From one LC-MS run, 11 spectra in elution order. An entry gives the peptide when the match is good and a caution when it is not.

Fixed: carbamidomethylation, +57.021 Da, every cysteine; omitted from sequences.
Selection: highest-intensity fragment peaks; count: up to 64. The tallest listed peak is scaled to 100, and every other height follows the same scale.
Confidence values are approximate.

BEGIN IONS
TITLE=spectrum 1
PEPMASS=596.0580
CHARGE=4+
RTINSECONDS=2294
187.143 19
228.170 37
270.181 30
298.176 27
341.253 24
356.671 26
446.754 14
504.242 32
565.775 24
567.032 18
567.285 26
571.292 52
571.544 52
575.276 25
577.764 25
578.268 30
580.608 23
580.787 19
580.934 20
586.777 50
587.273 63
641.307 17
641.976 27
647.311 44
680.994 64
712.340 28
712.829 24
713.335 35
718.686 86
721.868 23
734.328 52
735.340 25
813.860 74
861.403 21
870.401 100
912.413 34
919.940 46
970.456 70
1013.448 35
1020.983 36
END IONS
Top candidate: VKLTTVLTTHHHWDHAGGNEK
P(correct): 0.99
Competing matches: none
PTMs: none | Specificity: one end was not made by the enzyme
Interpreted peaks: y5 = 504.242 | y6 = 575.276 | y7 = 712.340 | y7 2+ = 356.671 | y9 = 1013.448 | y14 2+ = 813.860 | y15 2+ = 870.401 | y15 3+ = 580.608 | y16 2+ = 919.940 | y17 2+ = 970.456 | y17 3+ = 647.311 | y18 2+ = 1020.983 | y18 3+ = 680.994 | y19 3+ = 718.686 | y20 4+ = 571.292 | b2 = 228.170 | b3 = 341.253 | y15-H2O 2+ = 861.403 | y20 4+ 13C = 571.544

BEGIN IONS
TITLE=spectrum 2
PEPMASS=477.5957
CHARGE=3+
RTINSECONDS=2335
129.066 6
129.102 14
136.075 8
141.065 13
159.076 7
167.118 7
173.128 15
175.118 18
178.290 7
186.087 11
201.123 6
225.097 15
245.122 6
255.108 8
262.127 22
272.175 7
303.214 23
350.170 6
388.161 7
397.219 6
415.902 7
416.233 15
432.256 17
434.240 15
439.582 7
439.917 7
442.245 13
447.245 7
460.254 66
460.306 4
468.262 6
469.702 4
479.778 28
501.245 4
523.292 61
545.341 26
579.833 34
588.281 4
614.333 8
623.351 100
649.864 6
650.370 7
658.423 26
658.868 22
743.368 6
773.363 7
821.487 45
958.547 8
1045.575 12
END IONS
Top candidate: GGASISHYIIEKR
P(correct): 0.99
Competing matches: none
PTMs: none | Specificity: one end was not made by the enzyme
Interpreted peaks: y1 = 175.118 | y2 = 303.214 | y3 = 432.256 | y4 = 545.341 | y5 = 658.423 | y6 = 821.487 | y7 = 958.547 | y7 2+ = 479.778 | y8 = 1045.575 | y8 2+ = 523.292 | y9 2+ = 579.833 | y10 2+ = 623.351 | y10 3+ = 415.902 | y11 2+ = 658.868 | y11 3+ = 439.582 | b3 = 186.087 | b8 = 773.363 | y11-H2O 2+ = 649.864 | b4-H2O = 255.108 | int GA = 129.066 | int AS-H2O = 141.065 | int AS = 159.076 | int SI-CO = 173.128 | int SI = 201.123 | int SH = 225.097 | int SHY = 388.161 | int ISHY = 501.245 | Imm-Y = 136.075 | y11 3+ 13C = 439.917 | y11-H2O 2+ 13C = 650.370

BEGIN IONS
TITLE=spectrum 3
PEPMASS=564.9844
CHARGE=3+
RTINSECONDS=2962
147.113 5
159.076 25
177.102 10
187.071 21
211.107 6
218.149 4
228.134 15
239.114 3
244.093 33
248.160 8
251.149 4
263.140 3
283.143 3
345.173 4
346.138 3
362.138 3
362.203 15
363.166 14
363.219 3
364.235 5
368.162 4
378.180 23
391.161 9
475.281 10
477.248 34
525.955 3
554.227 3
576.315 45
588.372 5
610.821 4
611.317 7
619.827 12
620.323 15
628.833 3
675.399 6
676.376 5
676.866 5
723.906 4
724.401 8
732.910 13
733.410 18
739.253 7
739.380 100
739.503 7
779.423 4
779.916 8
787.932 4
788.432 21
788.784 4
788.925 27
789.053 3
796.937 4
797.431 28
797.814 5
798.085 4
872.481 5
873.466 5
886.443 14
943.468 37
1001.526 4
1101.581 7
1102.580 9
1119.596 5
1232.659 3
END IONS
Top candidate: unknown

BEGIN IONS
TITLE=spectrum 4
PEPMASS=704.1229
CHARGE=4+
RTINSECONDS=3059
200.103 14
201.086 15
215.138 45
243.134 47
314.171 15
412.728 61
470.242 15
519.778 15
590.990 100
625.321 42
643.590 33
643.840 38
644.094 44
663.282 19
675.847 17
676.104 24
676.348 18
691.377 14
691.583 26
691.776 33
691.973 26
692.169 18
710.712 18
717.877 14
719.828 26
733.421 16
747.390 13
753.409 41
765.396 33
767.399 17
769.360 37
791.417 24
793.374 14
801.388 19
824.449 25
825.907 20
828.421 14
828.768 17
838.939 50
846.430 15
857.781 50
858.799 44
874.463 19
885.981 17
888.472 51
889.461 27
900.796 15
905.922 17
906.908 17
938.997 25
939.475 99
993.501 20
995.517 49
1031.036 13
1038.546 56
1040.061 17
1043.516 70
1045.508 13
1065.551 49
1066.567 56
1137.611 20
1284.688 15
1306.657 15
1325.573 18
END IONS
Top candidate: IEAQNKPFDAK(me)SSVFVVDAKESYVK
P(correct): 0.80
Competing matches: none of these (confidence 0.20)
Interpreted peaks: y5 = 625.321 | y6 = 753.409 | y7 = 824.449 | y7 2+ = 412.728 | y8 = 939.475 | y8 2+ = 470.242 | y9 = 1038.546 | y9 2+ = 519.778 | y10 = 1137.611 | y11 = 1284.688 | y16 2+ = 885.981 | y16 3+ = 590.990 | y19 2+ = 1065.551 | y19 3+ = 710.712 | y21 3+ = 791.417 | y23 3+ = 857.781 | y23 4+ = 643.590 | y24 3+ = 900.796 | y24 4+ = 675.847 | b2 = 243.134 | b3 = 314.171 | b9 = 1043.516 | b14 2+ = 765.396 | b15 2+ = 838.939 | b16 2+ = 888.472 | b18 2+ = 995.517 | b19 2+ = 1031.036 | a2 = 215.138 | int AQ = 200.103 | int EA = 201.086 | y23 4+ 13C = 643.840 | y23 4+ 13C2 = 644.094 | y24 4+ 13C = 676.104 | y24 4+ 13C2 = 676.348

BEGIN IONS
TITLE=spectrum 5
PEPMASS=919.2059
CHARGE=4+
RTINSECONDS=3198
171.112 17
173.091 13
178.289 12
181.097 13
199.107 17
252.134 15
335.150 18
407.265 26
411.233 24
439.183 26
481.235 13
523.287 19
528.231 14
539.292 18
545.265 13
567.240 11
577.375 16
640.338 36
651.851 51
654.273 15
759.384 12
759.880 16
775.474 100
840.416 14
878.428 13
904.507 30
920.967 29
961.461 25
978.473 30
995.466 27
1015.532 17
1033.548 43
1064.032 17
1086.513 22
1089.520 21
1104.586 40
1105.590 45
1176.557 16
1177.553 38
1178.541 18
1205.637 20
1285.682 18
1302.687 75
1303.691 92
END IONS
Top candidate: EAPAK(gg)QTPEEPPKEAPPEDQSPTAEEPTGIFLK picked at isotope +1
P(correct): 0.90
Competing matches: none
PTMs: a diglycine remnant of ubiquitin on K5
Interpreted peaks: y3 = 407.265 | y5 = 577.375 | y7 = 775.474 | y8 = 904.507 | y9 = 1033.548 | y10 = 1104.586 | y11 = 1205.637 | y12 = 1302.687 | y12 2+ = 651.851 | y18 2+ = 978.473 | b7 = 840.416 | b13 2+ = 759.384 | b30 3+ = 1089.520 | y9-H2O = 1015.532 | y12-NH3 = 1285.682 | y17-H2O 2+ = 920.967 | b10-H2O = 1177.553 | b10-NH3 = 1178.541 | a2 = 173.091 | int GI = 171.112 | int TP-H2O = 181.097 | int TP = 199.107 | int PAK(gg) = 411.233 | int PPED = 439.183 | int PPKEA = 523.287 | int PTAEE = 528.231 | int PAK(gg)Q = 539.292 | int PPEDQ = 567.240 | int PAK(gg)QT = 640.338 | int PPEDQS = 654.273 | b13 2+ 13C = 759.880 | y10 13C = 1105.590 | y12 13C = 1303.691

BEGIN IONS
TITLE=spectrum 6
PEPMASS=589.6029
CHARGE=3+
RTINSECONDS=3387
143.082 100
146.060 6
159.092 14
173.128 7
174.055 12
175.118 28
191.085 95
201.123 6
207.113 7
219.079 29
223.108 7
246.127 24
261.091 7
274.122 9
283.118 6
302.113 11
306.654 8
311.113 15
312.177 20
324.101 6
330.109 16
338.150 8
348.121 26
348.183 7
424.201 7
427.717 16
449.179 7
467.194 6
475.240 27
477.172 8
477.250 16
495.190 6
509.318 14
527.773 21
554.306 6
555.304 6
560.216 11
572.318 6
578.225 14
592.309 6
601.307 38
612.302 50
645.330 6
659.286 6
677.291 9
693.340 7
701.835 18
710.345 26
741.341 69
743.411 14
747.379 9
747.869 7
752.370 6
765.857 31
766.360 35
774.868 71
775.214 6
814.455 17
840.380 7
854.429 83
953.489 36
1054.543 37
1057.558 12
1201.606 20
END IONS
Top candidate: SMEW(diox)FTVIEHYHR
P(correct): 0.90
Competing matches: none
PTMs: dioxidation on W4
Interpreted peaks: y1 = 175.118 | y2 = 312.177 | y3 = 475.240 | y4 = 612.302 | y4 2+ = 306.654 | y5 = 741.341 | y6 = 854.429 | y6 2+ = 427.717 | y7 = 953.489 | y7 2+ = 477.250 | y8 = 1054.543 | y8 2+ = 527.773 | y9 = 1201.606 | y9 2+ = 601.307 | y10 2+ = 710.345 | y11 2+ = 774.868 | y12 2+ = 840.380 | b2 = 219.079 | b3 = 348.121 | y9-H2O 2+ = 592.309 | y10-NH3 2+ = 701.835 | y11-H2O 2+ = 765.857 | b3-H2O = 330.109 | a2 = 191.085 | int TV-CO = 173.128 | int TV = 201.123 | int ME = 261.091 | int W(diox)FT-H2O = 449.179 | int W(diox)FT = 467.194 | Imm-W = 159.092 | y11-H2O 2+ 13C = 766.360

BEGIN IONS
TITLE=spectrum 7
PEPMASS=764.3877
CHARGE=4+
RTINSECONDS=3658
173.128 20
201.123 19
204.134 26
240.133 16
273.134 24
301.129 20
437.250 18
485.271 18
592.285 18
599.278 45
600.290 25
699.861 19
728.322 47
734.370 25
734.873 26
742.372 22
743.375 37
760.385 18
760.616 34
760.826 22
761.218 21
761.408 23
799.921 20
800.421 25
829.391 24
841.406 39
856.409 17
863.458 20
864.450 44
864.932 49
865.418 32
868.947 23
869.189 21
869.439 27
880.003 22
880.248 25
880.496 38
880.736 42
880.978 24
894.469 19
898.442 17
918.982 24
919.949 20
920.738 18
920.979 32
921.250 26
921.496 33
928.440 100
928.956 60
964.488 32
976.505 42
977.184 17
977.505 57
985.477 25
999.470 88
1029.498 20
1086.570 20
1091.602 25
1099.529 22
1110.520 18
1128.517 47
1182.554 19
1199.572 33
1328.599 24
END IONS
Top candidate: QLEVEK(gg)LELQSALEEAEASLEHEEGK picked at isotope +2
P(correct): 0.90
Competing matches: none
PTMs: a diglycine remnant of ubiquitin on K6
Interpreted peaks: y2 = 204.134 | y5 = 599.278 | y6 = 728.322 | y7 = 841.406 | y8 = 928.440 | y9 = 999.470 | y10 = 1128.517 | y11 = 1199.572 | y11 2+ = 600.290 | y12 = 1328.599 | y18 2+ = 985.477 | y10-H2O = 1110.520 | int EK(gg)L = 485.271

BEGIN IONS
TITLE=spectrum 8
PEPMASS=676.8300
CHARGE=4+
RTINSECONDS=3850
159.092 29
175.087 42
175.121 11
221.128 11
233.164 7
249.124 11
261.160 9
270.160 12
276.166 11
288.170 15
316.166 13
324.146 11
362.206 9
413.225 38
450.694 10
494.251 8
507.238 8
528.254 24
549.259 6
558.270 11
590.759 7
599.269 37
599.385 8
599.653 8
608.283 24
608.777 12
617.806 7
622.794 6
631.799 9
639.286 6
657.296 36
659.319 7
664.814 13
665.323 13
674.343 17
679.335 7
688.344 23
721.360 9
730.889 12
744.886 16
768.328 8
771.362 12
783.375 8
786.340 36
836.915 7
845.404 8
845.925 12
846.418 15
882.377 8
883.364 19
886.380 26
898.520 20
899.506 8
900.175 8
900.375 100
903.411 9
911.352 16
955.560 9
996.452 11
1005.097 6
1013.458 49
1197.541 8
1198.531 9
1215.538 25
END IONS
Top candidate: no reliable match

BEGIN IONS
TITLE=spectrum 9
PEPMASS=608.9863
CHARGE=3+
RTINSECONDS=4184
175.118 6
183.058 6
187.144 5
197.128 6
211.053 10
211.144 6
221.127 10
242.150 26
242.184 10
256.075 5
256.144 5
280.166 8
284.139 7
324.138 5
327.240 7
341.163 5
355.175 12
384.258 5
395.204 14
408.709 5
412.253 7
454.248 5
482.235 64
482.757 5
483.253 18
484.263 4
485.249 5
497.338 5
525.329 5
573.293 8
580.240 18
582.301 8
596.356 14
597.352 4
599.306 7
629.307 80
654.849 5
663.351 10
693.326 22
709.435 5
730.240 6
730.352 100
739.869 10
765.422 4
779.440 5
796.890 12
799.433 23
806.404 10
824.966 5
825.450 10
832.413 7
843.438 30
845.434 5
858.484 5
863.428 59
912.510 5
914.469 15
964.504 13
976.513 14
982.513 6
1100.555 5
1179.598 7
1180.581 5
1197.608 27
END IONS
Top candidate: CP(ox)LLKPWALTFSYGR
P(correct): 0.70
Competing matches: none of these (confidence 0.30)
Interpreted peaks: y1 = 175.118 | y3 = 395.204 | y4 = 482.235 | y5 = 629.307 | y6 = 730.352 | y7 = 843.438 | y8 = 914.469 | y9 = 1100.555 | y10 = 1197.608 | y10 2+ = 599.306 | y11 2+ = 663.351 | b8 = 982.513 | y10-H2O = 1179.598 | y10-NH3 = 1180.581 | y11-NH3 2+ = 654.849 | b2-H2O = 256.075 | b8-H2O = 964.504 | b8-H2O 2+ = 482.757 | b8-NH3 2+ = 483.253 | int LK = 242.184 | int PW-CO = 256.144 | int PW = 284.139 | int PWA = 355.175

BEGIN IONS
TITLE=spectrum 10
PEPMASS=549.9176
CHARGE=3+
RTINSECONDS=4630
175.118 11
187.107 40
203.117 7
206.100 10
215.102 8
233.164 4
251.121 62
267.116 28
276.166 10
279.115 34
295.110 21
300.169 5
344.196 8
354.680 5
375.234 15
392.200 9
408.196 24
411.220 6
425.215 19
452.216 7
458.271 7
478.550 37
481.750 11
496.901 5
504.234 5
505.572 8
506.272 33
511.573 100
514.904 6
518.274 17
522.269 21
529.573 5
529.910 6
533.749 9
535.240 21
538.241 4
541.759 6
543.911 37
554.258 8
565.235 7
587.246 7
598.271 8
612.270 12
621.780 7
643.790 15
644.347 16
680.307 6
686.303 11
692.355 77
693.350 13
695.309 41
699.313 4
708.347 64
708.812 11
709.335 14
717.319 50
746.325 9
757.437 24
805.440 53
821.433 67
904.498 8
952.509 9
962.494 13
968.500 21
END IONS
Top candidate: not identified

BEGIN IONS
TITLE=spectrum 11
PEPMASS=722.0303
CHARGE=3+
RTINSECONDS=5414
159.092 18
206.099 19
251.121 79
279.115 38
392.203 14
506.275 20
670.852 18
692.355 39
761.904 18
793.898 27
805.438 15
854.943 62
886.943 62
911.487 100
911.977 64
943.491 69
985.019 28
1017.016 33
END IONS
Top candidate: none found

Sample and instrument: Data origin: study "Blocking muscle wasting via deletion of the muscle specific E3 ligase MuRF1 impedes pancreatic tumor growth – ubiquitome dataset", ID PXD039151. Organism of origin: Mus musculus. The study asks whether the muscle-specific E3 ubiquitin ligase MuRF1 is required for muscle wasting caused by pancreatic cancer. Wild-type and MuRF1 knockout mice received orthotopic KPC pancreatic tumor cells or saline (sham), and tibialis anterior muscles were collected over tumor progression. This dataset covers the ubiquitinome, measured on pooled muscle samples per group. Tibialis anterior muscles pooled per group (3-6 mice), proteins extracted and trypsin digested, diGly (K-ε-GG) peptides enriched with the PTMScan Ubiquitin Remnant Motif kit, LC-MS/MS on Orbitrap Fusion Lumos. Experimental condition: material: tibialis anterior muscle (pooled); extract: diGly (K-ε-GG) ubiquitin remnant peptide enrichment. Digestion enzyme: trypsin. Which instrument and fragmentation? Orbitrap Fusion Lumos and HCD.